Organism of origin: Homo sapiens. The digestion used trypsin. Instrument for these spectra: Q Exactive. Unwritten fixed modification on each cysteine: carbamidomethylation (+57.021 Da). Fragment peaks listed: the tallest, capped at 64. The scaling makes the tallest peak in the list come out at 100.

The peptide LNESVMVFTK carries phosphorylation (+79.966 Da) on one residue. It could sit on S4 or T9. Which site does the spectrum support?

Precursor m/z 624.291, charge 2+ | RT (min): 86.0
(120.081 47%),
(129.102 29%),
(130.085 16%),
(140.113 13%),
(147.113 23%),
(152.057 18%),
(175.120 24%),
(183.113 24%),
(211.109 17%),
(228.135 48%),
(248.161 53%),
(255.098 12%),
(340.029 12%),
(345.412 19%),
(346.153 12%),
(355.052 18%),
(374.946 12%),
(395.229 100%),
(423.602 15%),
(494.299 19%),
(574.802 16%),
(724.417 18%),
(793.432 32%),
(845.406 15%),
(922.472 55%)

Localized to S4: LNES(+79.97)VMVFTK. What is seen for y2 at 248.161, y3 at 395.229 and y4 at 494.299 fits S4 and does not fit T9.

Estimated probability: 99%
What each peak is: 147.11 y1 +K; 248.16 y2 +T; 395.23 y3 +F; 494.30 y4 +V; 228.14 b2 +LN; 129.10 y1-H2O; 130.09 y1-NH3; 793.43 y7-H3PO4; 922.47 y8-H3PO4; 211.11 b2-NH3; 120.08 Imm-F